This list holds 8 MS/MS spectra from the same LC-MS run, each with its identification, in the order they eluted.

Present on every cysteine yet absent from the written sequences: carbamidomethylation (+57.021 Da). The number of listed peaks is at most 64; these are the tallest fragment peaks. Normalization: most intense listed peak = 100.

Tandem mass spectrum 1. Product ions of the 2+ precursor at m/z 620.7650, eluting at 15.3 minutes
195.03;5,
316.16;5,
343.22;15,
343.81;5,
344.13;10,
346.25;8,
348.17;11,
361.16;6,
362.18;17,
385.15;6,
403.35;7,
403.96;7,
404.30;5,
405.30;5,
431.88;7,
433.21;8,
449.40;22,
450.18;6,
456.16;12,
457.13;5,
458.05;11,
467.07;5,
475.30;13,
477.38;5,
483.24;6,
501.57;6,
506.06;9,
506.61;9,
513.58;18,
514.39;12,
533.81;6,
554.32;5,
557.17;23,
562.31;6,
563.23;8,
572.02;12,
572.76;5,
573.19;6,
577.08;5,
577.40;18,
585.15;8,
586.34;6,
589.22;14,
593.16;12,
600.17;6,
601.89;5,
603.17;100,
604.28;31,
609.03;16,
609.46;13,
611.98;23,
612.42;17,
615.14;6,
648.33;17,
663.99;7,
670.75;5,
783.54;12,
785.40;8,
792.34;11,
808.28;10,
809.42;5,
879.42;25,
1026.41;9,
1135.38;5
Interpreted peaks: y4 (348.17), y5 (449.40), y6 (577.40), y7 (648.33), y8 (808.28), y9 (879.42), y10 (1026.41), y11++ (563.23), b3 (362.18), b4 (433.21), b5 (593.16), b7 (792.34), precursor-H2O++ (611.98), y8 M+1 (809.42)
Proposed peptides:
* DVM[Oxidation]ACAQTGSGK 0.99
Modifications: oxidation on M3 | Precursor error: -5.6 ppm | Bond coverage: 8 of 11 | Residues the ladder does not order: G9-K12

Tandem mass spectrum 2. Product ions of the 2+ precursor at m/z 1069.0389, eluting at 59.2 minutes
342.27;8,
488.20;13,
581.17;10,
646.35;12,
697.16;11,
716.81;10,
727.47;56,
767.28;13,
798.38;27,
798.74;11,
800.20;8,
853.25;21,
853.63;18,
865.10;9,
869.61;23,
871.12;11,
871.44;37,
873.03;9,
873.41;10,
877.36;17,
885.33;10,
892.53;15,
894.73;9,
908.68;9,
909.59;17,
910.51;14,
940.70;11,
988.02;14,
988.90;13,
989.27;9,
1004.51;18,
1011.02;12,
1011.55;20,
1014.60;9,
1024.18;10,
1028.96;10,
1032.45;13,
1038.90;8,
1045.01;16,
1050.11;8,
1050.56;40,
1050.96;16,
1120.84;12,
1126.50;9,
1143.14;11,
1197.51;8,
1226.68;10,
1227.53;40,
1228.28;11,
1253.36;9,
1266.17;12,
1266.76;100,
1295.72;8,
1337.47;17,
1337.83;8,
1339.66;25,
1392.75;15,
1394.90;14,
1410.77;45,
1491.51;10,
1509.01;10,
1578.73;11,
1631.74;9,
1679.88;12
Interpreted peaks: y6 (488.20), y9 (727.47), y10 (798.38), y11 (869.61), y12 (940.70), y13 (1011.55), y16 (1266.76), y17 (1337.83), y18 (1394.90), y23 (1679.88), b12 (871.44), b15 (1126.50), b16 (1197.51), b18 (1339.66), b19 (1410.77), b21 (1578.73), y4-H2O (342.27), b19-H2O (1392.75), b22-H2O (1631.74)
Proposed peptides:
* AGVMVGGGGGGAP[Oxidation]AAAAAAPAAGAAAAK 0.90
Modifications: oxidation on P13 | Precursor error: -5.3 ppm | Bond coverage: 11 of 27 | Residues the ladder does not order: A1-V5, P13-A15, P20-A21, G23-K28

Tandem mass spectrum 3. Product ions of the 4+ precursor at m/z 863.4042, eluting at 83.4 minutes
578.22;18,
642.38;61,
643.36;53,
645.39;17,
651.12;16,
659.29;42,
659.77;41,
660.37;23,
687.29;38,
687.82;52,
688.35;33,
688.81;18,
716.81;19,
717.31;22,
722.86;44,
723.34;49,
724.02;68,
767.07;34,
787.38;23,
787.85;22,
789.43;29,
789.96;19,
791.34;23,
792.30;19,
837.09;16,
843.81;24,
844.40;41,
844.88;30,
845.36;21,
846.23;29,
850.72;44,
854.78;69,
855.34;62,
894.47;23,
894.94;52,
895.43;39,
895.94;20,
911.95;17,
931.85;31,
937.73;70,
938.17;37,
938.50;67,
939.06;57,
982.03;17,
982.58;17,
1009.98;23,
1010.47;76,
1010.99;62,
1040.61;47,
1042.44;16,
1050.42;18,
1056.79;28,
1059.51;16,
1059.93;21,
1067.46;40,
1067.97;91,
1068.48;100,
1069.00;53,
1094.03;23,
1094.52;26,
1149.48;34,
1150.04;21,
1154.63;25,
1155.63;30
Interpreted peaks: y15++ (844.40), y16++ (894.47), y17++ (938.17), y19++ (1010.47), y20++ (1067.97), y21++ (1149.48), b9 (1040.61), b10 (1154.63), b12++ (716.81), b6 or y5-H2O (642.38)
Proposed peptides:
* ATLDKLPDWNYDGSSTNQAPGEDSEVIM[Oxidation]KPR 0.90
Modifications: oxidation on M28 | Precursor error: -4.9 ppm | Bond coverage: 7 of 30 | Residues the ladder does not order: A1-W9, G13-S14, N17-R31

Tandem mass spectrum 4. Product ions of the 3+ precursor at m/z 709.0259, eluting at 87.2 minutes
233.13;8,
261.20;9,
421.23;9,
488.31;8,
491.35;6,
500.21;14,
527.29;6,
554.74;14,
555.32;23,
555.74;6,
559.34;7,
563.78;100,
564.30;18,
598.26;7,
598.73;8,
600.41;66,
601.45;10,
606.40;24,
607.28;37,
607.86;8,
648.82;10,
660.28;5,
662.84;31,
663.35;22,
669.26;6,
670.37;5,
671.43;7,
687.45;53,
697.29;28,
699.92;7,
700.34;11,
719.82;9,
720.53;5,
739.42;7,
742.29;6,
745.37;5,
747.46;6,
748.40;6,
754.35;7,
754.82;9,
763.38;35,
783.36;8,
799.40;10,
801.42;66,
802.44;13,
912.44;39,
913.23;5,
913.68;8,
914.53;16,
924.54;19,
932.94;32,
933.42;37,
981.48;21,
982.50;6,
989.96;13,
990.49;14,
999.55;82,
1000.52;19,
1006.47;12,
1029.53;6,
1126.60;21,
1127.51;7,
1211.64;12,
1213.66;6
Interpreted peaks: y5 (600.41), y6 (687.45), y7 (801.42), y8 (914.53), y9 (1029.53), y10 (1126.60), y10++ (563.78), y11 (1213.66), y11++ (607.28), y17++ (932.94), y18++ (1006.47), b2 (261.20), b3 (421.23), b5 (671.43), b6 (742.29), b7 (799.40), b8 (912.44), b9 (999.55), b9++ (500.21), b11 (1211.64), b11++ (606.40), b12++ (662.84), b13++ (719.82), b14++ (763.38), b18++ (989.96), y7-H2O (783.36), b9-H2O++ (491.35), a2 (233.13), y5 M+1 (601.45), y7 M+1 (802.44), b9 M+1 (1000.52), y10 M+1 (1127.51)
Proposed peptides:
* IFCIHAGLSPDLNSPDQIK 0.99
Modifications: only the fixed ones | Precursor error: -5.4 ppm | Bond coverage: 14 of 18 | Residues the ladder does not order: I4-H5, P15-I18

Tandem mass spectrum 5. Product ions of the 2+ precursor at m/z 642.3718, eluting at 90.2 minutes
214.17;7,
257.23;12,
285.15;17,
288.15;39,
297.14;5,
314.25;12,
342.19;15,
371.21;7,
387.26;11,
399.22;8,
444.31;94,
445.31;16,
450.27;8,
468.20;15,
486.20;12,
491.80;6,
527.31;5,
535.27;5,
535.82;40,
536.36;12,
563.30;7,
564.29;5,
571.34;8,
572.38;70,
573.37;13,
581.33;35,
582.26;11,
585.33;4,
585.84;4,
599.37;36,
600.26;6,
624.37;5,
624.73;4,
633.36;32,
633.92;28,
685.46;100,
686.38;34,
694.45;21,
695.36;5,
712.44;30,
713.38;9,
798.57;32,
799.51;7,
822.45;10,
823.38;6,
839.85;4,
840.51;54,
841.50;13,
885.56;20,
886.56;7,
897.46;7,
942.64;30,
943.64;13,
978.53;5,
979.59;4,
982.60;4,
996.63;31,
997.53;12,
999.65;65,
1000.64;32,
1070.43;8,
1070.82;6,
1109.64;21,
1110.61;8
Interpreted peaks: y2 (288.15), y3 (387.26), y4 (444.31), y5 (572.38), y6 (685.46), y7 (798.57), y8 (885.56), y9 (942.64), y10 (999.65), y11++ (535.82), y12++ (585.33), b3 (214.17), b4 (285.15), b5 (342.19), b6 (399.22), b7 (486.20), b8 (599.37), b9 (712.44), b10 (840.51), b11 (897.46), b12 (996.63), b13 (1109.64), y10-NH3 (982.60), b7-H2O (468.20), b8-H2O (581.33), b9-H2O (694.45), b10-H2O (822.45), b12-H2O (978.53), a4 (257.23), a5 (314.25), a6 (371.21), a8 (571.34), precursor-H2O++ (633.36), y4 M+1 (445.31), y5 M+1 (573.37), b8-H2O M+1 (582.26), b8 M+1 (600.26), y6 M+1 (686.38), b9-H2O M+1 (695.36), b9 M+1 (713.38), y7 M+1 (799.51), b10 M+1 (841.50), y8 M+1 (886.56), y9 M+1 (943.64), b12 M+1 (997.53), y10 M+1 (1000.64), b13 M+1 (1110.61)
Proposed peptides:
* GGVAGGSILQGVLR 0.99
Modifications: none | Precursor error: -5.2 ppm | Bond coverage: 12 of 13 | Residues the ladder does not order: none

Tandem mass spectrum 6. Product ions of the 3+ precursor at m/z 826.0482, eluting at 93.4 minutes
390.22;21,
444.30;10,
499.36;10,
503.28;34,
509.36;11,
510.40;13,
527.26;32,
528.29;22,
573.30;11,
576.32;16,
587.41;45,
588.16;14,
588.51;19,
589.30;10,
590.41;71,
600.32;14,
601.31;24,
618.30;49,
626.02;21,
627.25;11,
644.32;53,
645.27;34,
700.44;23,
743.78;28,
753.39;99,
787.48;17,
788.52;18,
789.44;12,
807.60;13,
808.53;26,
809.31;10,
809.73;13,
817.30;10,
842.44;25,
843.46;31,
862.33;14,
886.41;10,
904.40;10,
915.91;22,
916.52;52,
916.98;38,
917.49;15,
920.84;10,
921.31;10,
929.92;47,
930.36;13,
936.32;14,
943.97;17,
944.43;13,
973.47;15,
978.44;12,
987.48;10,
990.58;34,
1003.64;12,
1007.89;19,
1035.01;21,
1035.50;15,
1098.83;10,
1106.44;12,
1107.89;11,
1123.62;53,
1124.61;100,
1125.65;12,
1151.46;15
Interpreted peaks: y3 (390.22), y4 (503.28), y5 (590.41), y6 (753.39), y13++ (700.44), y14++ (743.78), y17++ (886.41), y18++ (929.92), y20++ (1007.89), b6 (618.30), b10 (990.58), b18++ (862.33), b19++ (943.97), b20++ (987.48), b23++ (1151.46), y5-NH3 (573.30), b6-H2O (600.32), b6-NH3 (601.31), b10-NH3 (973.47), b12-H2O++ (587.41), b20-H2O++ (978.44), b21-H2O++ (1035.01), y22++ or b22++ (1107.89)
Proposed peptides:
* FNSIGVSDGISNGTDGMAYSLQSR 0.90
Modifications: none | Precursor error: -4.4 ppm | Bond coverage: 10 of 23 | Residues the ladder does not order: F1-I4, G5-V6, D8-I10, N12-A18, Q22-S23

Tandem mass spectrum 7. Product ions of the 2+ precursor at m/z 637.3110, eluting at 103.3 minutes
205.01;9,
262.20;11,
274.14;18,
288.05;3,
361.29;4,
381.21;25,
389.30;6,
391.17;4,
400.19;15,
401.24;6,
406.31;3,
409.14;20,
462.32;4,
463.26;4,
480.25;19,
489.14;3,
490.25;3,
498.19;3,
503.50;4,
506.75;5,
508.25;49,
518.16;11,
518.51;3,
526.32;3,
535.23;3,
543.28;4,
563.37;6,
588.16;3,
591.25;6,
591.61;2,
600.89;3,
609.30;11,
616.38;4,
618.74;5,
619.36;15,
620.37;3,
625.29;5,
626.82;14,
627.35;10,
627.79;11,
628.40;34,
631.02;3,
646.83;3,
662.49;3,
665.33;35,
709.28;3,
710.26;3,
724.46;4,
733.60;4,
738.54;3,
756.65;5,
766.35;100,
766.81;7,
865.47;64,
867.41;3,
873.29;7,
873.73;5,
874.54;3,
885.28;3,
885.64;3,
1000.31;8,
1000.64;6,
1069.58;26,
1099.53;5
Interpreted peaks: y2 (274.14), y3 (389.30), y4 (518.16), y5 (665.33), y6 (766.35), y7 (865.47), y9 (1069.58), b2 (205.01), b3 (262.20), b4 (409.14), b5 (508.25), b6 (609.30), b8 (885.28), b9 (1000.31), b10 (1099.53), b4-H2O (391.17), b6-H2O (591.25), b8-H2O (867.41), a4 (381.21), a5 (480.25), precursor-H2O++ (628.40)
Proposed peptides:
* GFGFVTFEDVR 0.99
Modifications: none | Precursor error: -5.1 ppm | Bond coverage: 9 of 10 | Residues the ladder does not order: G1-F2

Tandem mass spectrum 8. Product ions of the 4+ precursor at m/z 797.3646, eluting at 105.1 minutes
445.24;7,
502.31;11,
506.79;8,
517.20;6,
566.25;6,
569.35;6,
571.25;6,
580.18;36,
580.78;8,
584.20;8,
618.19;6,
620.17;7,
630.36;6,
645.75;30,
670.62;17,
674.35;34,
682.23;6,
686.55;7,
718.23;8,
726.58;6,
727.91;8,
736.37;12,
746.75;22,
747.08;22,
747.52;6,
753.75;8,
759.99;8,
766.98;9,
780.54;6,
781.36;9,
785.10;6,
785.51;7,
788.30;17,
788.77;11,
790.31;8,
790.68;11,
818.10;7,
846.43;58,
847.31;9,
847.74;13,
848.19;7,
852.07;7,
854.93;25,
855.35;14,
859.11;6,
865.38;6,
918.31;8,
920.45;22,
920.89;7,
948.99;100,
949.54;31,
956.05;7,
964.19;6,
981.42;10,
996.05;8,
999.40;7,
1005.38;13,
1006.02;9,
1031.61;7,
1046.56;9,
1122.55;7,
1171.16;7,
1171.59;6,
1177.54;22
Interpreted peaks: y13++ (747.08), y14++ (790.68), y15++ (854.93), y16++ (920.45), y17++ (948.99), y18++ (1005.38), y20++ (1122.55), y21++ (1171.16), b5 (571.25), b6 (718.23), b7 (846.43), b10 (1177.54), b11++ (645.75), b12++ (674.35), b15++ (847.74), y21+++ or y14-H2O++ (781.36), b7 M+1 (847.31)
Proposed peptides:
* CPEALFQPSFLGMESPGVHETTYNSIM[Oxidation]K 0.90
Modifications: oxidation on M27 | Precursor error: -6.7 ppm | Bond coverage: 10 of 27 | Residues the ladder does not order: C1-L5, S9-F10, P16-K28

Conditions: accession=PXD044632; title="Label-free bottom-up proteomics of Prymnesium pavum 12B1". The sample was taken from Prymnesium parvum. Lyophilized cells lysed in urea/SDS buffer, sonicated, reduced (DTT), alkylated (IAA), trypsin digested; nanoLC C18 (150 mm) 183-min gradient, Orbitrap Fusion positive mode, data-dependent HCD with ion-trap MS2. The sample: strain: 12B1; material: lyophilized cell pellet; extract: tryptic peptides (urea/SDS lysate). Digestion: trypsin. Fragmentation by CID; spectra measured on Orbitrap Fusion. Expect fragment mass errors of up to 0.5 m/z.